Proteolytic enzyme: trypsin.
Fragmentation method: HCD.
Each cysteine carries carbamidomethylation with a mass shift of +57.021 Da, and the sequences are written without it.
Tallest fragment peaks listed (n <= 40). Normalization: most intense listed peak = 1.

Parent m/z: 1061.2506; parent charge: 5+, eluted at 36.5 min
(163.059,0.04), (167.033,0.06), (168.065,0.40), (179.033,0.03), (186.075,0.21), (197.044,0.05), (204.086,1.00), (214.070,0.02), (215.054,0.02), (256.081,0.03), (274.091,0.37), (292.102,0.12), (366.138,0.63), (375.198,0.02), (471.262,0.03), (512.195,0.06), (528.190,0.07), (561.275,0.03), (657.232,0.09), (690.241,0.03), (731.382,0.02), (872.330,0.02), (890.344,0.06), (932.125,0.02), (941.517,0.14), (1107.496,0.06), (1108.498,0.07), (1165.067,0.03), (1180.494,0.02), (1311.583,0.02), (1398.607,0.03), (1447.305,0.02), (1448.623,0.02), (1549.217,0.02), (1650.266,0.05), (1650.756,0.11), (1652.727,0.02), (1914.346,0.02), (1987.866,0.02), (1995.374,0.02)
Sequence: unassigned
Measured neutral mass: 5301.217 Da